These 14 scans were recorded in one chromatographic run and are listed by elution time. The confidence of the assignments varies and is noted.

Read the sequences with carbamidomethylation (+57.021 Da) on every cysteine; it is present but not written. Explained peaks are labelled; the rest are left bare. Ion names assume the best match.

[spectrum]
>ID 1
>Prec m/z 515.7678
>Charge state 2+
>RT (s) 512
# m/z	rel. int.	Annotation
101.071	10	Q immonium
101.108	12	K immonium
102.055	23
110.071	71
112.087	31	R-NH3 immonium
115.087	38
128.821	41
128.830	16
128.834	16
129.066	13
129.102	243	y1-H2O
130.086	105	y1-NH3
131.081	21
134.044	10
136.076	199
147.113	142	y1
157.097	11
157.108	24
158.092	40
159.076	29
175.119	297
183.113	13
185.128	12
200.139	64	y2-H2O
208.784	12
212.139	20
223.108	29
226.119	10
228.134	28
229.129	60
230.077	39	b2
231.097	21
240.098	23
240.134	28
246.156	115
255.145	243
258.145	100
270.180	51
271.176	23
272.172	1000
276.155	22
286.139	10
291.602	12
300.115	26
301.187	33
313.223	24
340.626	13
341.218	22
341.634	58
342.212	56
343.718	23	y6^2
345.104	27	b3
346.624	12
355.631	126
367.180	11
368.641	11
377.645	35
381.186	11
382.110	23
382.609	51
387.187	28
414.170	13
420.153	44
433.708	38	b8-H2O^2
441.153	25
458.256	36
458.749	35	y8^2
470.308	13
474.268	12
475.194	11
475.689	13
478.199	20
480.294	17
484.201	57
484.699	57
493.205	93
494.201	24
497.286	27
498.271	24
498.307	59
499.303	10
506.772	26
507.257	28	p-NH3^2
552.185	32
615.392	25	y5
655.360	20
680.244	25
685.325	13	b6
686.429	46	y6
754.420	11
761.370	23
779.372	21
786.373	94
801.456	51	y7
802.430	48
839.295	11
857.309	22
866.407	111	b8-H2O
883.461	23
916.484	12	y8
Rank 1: NN(deam)DALRQAK
Reliability: 50%
Also possible: N(deam)NDALRQAK, 30%; anything else, 20%
Measured neutral mass: 1029.521 Da

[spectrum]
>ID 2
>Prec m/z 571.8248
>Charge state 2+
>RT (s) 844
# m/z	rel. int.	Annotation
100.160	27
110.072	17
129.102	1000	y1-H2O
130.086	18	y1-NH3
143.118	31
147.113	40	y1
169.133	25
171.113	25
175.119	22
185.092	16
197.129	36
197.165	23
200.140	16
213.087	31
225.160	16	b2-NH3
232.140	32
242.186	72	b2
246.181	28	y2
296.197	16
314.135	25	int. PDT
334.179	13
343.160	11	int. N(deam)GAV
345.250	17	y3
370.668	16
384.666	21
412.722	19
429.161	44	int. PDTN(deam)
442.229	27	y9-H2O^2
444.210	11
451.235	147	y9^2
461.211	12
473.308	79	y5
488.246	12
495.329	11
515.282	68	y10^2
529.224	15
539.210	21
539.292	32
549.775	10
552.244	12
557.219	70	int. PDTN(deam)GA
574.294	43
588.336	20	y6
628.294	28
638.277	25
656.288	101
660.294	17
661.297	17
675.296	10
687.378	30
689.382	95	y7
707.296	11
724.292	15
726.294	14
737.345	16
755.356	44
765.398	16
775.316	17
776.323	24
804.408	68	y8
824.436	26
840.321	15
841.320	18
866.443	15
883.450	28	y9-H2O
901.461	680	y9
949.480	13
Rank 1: IKPDTN(deam)GAVVK
Reliability: 99%
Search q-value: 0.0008 | Measured neutral mass: 1141.635 Da | Order not fixed by the main ion series: G7-A8

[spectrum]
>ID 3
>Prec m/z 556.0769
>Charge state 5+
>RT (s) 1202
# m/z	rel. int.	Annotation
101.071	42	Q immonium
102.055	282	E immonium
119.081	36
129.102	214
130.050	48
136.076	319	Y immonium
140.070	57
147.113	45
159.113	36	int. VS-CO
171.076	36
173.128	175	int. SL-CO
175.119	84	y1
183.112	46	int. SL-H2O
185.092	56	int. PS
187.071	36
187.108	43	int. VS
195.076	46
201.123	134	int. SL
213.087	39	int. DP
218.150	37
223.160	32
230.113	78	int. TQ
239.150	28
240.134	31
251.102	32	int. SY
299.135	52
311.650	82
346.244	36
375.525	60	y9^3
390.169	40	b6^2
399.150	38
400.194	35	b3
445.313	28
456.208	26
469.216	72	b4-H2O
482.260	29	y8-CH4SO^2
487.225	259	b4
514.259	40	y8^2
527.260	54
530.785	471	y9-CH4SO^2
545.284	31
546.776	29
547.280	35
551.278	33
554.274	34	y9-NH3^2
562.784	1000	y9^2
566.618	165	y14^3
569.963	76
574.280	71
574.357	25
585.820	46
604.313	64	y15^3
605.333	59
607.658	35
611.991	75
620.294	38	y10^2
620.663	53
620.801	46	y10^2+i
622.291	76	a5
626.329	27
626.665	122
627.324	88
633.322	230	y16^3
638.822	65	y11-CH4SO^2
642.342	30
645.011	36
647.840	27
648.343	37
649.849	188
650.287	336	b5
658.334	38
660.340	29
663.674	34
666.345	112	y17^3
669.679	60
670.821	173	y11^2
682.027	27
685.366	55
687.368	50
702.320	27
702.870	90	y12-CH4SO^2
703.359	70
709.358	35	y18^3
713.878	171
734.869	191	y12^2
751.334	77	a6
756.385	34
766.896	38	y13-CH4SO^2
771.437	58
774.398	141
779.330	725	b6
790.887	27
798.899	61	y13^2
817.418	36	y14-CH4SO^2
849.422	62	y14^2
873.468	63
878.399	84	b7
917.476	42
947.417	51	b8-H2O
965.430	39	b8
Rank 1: NRESYEVSLTQKTDPSVRPM(ox)HER via the M+1 peak
Reliability: 95%
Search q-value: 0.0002 | Measured neutral mass: 2775.348 Da (M+1 peak) | Order not fixed by the main ion series: N1-E3, S16-E22

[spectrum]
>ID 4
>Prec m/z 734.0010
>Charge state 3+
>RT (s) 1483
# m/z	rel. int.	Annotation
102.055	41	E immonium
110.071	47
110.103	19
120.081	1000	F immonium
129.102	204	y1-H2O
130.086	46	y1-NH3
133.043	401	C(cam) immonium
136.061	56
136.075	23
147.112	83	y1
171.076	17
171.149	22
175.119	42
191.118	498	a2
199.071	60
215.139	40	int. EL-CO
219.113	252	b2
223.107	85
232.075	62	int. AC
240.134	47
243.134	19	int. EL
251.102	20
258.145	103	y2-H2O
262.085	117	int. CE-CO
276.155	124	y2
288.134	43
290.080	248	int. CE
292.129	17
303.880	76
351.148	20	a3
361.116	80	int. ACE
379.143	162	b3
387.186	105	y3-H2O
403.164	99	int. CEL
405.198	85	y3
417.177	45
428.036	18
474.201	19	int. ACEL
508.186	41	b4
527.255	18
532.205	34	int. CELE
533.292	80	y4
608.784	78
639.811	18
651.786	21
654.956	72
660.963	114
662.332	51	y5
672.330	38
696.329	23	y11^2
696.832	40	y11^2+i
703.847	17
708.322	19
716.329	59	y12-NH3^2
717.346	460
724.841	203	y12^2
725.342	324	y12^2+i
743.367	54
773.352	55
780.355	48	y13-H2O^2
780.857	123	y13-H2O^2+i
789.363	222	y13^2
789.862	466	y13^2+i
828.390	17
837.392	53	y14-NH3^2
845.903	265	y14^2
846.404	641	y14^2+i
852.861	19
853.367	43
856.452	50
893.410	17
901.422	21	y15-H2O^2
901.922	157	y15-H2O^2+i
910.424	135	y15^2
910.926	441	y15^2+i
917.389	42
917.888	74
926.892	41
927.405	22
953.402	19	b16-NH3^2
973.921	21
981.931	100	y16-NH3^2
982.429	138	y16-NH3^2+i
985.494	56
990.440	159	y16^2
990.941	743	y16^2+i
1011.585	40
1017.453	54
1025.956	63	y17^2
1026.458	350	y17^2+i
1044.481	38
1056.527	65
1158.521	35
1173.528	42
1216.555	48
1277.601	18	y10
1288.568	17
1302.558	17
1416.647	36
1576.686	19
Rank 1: FACELEGNSGRWEEKEEK via the M+2 peak
Reliability: 99%
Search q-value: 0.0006 | Measured neutral mass: 2198.981 Da (M+2 peak) | Order not fixed by the main ion series: S9-E13

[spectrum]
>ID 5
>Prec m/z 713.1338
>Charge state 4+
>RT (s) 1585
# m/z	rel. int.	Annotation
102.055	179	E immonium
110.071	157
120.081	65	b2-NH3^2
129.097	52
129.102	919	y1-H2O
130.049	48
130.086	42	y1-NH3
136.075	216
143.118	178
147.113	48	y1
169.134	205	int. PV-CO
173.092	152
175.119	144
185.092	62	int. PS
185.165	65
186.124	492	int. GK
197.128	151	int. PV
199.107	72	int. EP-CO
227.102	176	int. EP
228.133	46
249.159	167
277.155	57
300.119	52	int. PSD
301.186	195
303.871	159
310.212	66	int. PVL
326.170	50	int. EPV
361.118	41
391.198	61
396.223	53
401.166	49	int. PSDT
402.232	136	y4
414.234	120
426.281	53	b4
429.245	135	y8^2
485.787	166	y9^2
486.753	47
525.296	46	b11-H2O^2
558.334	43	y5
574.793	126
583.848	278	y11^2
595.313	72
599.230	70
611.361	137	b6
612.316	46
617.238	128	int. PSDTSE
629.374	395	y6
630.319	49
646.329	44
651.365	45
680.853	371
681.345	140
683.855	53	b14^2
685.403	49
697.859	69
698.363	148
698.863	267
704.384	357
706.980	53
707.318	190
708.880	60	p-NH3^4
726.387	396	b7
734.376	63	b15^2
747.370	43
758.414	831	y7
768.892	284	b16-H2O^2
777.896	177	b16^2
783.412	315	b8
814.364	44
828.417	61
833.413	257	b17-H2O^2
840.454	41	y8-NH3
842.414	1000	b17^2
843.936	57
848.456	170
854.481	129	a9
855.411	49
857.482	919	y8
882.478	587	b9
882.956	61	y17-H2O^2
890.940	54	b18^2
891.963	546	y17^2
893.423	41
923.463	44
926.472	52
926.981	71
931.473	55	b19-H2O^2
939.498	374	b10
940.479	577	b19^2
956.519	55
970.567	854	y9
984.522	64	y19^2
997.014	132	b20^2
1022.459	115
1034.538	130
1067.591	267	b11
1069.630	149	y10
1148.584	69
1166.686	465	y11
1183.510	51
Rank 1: VRAVNAN(deam)GVGKPSDTSEPVLVEARPGTK
Reliability: 98%
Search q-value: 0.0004 | Measured neutral mass: 2848.506 Da | Order not fixed by the main ion series: V1-V4, N5-A6, P12-D14, P25-T27

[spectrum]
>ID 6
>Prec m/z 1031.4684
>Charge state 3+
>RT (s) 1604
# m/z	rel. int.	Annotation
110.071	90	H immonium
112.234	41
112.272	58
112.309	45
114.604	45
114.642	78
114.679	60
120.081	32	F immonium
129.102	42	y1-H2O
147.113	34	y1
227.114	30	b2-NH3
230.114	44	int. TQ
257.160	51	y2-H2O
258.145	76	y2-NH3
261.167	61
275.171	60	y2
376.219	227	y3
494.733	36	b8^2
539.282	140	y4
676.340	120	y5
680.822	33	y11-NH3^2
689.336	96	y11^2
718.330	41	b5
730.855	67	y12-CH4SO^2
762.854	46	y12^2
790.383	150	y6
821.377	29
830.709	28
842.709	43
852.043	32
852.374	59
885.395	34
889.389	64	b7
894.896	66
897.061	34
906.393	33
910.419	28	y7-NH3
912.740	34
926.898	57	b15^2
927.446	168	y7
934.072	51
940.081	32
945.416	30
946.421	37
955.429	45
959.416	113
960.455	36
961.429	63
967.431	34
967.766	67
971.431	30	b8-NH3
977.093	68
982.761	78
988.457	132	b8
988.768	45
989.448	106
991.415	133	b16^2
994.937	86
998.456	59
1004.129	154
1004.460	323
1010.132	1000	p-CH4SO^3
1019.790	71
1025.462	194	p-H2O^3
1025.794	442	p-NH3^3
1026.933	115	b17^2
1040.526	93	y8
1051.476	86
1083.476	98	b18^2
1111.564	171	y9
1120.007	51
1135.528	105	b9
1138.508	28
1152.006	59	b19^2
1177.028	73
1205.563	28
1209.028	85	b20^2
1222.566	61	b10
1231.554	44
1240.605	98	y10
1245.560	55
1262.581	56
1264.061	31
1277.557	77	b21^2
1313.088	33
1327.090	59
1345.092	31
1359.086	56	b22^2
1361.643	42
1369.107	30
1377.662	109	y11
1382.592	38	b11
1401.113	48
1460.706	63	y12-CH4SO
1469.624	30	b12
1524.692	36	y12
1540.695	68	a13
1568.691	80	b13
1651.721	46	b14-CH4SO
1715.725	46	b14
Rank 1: SRW(diox)QQGNVFSCSVM(ox)HEALHNHYTQK
Reliability: 85%
Also possible: anything else, 15%
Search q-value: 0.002 | Measured neutral mass: 3091.383 Da | Order not fixed by the main ion series: S1-Q5, G6-N7

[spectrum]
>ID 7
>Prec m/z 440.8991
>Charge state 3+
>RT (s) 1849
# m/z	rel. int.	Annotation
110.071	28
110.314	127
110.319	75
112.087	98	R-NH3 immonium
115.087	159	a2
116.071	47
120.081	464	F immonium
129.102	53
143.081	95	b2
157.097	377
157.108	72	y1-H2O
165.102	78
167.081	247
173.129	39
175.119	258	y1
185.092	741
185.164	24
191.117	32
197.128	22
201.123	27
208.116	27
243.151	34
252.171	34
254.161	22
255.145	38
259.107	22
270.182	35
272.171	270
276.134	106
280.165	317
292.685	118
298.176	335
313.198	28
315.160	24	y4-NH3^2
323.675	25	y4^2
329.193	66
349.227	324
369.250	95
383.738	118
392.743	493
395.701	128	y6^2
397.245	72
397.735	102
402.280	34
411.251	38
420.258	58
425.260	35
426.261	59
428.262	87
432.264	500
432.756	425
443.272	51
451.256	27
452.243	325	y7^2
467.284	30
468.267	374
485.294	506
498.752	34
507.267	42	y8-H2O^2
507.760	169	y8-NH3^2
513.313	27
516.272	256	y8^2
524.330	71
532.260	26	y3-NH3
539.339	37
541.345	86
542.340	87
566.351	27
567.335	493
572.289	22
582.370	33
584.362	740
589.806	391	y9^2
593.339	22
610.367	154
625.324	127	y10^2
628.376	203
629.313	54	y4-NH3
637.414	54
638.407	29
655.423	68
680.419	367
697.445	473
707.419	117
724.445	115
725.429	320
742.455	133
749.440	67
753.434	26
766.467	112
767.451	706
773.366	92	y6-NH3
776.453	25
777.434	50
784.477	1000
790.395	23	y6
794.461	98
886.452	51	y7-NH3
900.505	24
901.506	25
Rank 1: AAFQLGSPW(diox)RR
Reliability: 85%
Also possible: anything else, 15%
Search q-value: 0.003 | Measured neutral mass: 1319.675 Da | Order not fixed by the main ion series: G6-S7, P8-R10

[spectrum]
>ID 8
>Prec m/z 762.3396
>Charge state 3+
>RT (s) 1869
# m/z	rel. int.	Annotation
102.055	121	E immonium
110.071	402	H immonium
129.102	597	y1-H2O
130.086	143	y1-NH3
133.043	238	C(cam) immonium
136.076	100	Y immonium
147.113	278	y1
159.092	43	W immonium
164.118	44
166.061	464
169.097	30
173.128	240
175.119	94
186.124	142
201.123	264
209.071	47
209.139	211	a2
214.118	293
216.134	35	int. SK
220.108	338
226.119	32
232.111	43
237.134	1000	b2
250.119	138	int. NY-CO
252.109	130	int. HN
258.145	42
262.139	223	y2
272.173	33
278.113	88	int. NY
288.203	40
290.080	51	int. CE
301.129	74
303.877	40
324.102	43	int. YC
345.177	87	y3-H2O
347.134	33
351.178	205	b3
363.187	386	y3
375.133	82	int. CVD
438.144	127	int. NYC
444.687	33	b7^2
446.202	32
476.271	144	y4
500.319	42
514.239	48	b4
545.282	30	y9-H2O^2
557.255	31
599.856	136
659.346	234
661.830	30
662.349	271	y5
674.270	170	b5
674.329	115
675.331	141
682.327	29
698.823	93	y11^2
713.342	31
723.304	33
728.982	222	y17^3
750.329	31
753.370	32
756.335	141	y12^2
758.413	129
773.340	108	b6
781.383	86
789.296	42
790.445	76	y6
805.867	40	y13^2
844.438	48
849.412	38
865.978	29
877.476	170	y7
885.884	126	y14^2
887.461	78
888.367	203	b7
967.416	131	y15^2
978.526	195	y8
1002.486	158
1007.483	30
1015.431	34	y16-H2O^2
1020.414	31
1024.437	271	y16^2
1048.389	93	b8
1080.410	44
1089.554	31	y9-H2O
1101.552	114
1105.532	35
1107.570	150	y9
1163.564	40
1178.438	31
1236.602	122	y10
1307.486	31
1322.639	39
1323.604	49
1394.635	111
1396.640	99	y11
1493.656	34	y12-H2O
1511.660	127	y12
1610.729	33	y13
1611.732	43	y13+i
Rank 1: VHNYCVDCEETSKWITDK via the M+1 peak
Reliability: 99%
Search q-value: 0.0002 | Measured neutral mass: 2283.997 Da (M+1 peak) | Order not fixed by the main ion series: none

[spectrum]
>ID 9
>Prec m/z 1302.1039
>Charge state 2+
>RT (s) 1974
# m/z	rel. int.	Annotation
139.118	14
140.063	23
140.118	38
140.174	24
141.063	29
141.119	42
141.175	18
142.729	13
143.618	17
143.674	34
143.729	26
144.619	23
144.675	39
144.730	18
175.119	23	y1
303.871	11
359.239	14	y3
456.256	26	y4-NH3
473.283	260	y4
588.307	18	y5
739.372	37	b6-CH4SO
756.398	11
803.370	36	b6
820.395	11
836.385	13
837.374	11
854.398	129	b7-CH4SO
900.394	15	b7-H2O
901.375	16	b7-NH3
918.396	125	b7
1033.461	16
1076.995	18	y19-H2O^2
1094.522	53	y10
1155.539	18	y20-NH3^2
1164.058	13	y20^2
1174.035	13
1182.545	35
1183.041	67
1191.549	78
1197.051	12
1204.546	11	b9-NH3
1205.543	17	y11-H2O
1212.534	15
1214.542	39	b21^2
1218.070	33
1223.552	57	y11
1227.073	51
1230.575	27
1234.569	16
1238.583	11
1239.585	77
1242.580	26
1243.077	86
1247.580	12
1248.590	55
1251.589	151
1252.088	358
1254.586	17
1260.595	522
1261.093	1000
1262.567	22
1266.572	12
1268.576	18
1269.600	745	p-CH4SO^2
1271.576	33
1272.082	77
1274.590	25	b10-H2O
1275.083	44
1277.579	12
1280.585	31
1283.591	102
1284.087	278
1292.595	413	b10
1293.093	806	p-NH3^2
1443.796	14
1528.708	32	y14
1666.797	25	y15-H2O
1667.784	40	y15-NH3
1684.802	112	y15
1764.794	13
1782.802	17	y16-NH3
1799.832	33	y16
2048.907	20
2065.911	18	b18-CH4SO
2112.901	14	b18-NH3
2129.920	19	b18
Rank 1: QM(ox)RELEDRFASEASGYQDNIAR via the M+1 peak
Reliability: 99%
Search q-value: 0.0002 | Measured neutral mass: 2602.193 Da (M+1 peak) | Order not fixed by the main ion series: Q1-M2, R3-E6, F9-A10, A13-Q17, I20-A21

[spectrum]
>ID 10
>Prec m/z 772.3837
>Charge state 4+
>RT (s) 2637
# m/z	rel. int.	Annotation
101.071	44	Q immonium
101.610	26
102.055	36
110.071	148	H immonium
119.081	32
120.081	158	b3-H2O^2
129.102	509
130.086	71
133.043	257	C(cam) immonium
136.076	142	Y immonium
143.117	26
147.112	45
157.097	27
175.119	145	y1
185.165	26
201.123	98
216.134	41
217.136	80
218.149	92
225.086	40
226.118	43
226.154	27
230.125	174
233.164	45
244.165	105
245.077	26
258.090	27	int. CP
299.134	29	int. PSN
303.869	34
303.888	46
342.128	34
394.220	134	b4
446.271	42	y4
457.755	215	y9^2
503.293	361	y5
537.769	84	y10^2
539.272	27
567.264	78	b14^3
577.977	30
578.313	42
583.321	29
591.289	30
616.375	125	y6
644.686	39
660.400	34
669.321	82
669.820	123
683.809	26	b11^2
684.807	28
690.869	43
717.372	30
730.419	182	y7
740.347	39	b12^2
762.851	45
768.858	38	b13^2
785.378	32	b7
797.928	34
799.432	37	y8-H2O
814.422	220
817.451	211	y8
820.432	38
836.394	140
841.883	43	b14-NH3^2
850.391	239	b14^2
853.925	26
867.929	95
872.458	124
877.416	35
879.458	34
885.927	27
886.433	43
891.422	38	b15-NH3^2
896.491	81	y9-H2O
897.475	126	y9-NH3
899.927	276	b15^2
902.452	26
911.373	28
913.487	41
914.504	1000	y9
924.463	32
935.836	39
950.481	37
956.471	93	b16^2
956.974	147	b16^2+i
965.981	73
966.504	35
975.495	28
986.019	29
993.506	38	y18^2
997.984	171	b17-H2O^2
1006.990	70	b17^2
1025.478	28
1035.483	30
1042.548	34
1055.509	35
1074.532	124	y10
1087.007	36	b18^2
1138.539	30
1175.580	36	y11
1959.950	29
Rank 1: KAGHPFM(ox)W(ox)NQHLGYVLTCPSNLGTGLR
Reliability: 70%
Also possible: anything else, 30%
Measured neutral mass: 3085.506 Da

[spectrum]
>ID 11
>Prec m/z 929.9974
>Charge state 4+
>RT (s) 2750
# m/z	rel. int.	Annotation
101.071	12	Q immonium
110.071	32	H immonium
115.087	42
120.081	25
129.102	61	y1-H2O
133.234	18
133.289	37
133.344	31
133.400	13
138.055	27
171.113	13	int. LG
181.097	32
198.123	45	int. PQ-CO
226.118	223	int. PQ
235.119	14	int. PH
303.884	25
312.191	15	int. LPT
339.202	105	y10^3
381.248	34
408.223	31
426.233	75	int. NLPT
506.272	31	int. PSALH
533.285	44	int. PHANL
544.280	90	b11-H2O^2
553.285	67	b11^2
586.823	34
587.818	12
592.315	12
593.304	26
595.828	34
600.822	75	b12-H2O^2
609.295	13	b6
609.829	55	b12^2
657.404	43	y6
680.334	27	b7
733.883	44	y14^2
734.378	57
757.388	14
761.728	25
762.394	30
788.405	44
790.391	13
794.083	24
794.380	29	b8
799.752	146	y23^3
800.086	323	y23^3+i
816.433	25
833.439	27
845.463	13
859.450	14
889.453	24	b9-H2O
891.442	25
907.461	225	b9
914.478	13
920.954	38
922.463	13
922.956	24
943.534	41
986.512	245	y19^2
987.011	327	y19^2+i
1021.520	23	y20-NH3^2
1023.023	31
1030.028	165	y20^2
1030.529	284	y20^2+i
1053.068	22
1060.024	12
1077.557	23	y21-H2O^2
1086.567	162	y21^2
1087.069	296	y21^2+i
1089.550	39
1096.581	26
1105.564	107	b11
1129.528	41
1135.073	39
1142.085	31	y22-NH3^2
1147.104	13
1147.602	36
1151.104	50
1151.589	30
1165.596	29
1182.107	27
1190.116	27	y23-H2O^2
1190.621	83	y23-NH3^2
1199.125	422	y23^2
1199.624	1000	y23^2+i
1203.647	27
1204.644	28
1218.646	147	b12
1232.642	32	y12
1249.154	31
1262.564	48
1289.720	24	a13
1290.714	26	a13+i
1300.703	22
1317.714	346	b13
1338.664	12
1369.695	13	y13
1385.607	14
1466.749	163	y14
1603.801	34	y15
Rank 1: SSSLPHANLPTLVPQLSPSALHPHCGSGTLPSRLGK via the M+3 peak
Reliability: 90%
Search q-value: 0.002 | Measured neutral mass: 3715.960 Da (M+3 peak) | Order not fixed by the main ion series: S1-H6, P10-T11, P14-Q15, P18-L21, C25-G26, S27-L30, P31-K36

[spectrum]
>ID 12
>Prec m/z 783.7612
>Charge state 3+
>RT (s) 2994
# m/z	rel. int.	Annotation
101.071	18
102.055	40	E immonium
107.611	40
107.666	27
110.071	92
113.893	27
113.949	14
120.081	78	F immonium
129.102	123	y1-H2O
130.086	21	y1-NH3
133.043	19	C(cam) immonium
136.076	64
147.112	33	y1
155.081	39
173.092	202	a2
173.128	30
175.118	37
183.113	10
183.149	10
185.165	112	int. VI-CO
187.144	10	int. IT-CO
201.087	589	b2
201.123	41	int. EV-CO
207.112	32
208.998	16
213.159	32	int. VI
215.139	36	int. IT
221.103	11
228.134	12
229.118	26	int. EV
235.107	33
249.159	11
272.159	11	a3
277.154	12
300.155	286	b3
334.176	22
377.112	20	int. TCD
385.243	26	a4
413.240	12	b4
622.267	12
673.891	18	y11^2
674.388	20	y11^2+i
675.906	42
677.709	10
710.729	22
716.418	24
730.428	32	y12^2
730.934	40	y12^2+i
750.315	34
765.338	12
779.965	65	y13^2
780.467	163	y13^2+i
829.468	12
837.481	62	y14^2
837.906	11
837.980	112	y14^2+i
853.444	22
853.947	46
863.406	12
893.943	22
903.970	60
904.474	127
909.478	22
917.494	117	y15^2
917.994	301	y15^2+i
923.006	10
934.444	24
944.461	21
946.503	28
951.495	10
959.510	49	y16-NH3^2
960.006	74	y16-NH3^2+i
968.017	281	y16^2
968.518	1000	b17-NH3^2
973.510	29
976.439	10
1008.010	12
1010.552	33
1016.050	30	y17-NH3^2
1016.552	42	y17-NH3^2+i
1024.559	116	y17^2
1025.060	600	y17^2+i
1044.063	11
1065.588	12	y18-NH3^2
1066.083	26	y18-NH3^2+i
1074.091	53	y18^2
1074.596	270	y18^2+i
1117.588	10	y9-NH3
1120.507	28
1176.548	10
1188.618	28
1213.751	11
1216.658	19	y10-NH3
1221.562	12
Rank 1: AEVITCDVLLVCIGRRPFTK via the M+2 peak
Reliability: 90%
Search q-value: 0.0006 | Measured neutral mass: 2348.262 Da (M+2 peak) | Order not fixed by the main ion series: A1-E2, L10-T19

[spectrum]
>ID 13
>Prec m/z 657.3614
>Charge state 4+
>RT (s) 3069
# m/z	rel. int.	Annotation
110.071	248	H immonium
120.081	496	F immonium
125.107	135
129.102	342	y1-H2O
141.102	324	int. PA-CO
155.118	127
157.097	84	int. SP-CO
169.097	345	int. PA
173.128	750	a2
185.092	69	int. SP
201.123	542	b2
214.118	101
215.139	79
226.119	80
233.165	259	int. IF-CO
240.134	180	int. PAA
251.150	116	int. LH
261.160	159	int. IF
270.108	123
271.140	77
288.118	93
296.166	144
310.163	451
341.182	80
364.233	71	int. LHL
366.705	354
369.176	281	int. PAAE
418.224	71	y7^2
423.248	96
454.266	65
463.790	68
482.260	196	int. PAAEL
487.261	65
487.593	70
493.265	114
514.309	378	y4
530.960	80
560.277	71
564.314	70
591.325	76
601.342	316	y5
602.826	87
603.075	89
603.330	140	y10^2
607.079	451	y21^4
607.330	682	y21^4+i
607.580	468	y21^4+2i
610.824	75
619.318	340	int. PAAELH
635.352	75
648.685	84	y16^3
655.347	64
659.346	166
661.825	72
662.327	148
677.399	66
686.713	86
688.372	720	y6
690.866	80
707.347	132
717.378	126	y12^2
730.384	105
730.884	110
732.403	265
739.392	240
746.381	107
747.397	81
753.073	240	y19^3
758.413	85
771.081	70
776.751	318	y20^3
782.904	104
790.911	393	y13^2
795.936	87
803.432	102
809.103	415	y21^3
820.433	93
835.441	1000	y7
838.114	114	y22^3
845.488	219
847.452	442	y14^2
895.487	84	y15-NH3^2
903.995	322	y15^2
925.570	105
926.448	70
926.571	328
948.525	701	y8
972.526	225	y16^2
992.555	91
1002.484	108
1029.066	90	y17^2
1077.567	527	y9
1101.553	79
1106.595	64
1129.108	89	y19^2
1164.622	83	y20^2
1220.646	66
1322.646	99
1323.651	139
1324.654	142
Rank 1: LSPAAELHLIFNNKEIFSSPNRK via the M+1 peak
Reliability: 99%
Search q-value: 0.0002 | Measured neutral mass: 2625.416 Da (M+1 peak) | Order not fixed by the main ion series: A5-E6, P20-K23

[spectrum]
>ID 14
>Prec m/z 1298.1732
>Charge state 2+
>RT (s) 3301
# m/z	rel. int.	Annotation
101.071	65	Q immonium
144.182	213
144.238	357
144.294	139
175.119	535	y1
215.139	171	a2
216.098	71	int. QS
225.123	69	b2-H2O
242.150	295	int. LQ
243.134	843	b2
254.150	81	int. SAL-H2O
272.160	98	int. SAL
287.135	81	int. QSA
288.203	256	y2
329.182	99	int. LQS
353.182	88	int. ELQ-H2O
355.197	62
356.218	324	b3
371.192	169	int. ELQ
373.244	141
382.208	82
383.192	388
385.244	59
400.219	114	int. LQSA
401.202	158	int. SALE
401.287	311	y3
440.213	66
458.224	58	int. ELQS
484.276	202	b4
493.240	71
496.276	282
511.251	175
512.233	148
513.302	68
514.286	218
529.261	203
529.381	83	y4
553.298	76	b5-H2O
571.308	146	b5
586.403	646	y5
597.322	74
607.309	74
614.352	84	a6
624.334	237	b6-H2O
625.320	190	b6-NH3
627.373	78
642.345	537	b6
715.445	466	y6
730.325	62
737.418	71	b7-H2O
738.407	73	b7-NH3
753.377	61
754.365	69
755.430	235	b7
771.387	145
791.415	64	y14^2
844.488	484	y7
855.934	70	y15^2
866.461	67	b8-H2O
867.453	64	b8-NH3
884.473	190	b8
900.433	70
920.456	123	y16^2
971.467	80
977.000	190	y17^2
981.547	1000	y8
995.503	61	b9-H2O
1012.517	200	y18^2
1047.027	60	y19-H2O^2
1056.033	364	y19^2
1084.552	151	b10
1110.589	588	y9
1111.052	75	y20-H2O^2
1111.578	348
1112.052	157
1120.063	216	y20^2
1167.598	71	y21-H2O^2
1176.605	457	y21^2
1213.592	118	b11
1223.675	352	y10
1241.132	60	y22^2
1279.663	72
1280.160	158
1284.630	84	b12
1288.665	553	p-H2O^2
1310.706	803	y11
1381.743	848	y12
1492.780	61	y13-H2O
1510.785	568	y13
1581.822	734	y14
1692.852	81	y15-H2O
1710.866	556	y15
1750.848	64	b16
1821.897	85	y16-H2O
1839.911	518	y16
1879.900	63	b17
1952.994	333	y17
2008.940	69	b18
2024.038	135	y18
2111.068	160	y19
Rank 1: LELQSALEEAEASLEHEEGKILR via the M+1 peak
Reliability: 99%
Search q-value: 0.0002 | Measured neutral mass: 2594.332 Da (M+1 peak) | Order not fixed by the main ion series: none

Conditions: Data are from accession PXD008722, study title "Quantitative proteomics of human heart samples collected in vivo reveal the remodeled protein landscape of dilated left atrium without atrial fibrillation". Sample origin: Homo sapiens. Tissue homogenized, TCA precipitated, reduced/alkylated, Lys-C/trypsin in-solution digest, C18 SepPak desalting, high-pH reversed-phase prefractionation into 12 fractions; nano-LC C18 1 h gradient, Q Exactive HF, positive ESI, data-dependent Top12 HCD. Conditions of this sample: material: right atrium biopsy; clinical group: mitral valve regurgitation; fraction: 6. Digestion: trypsin. Fragmented using HCD.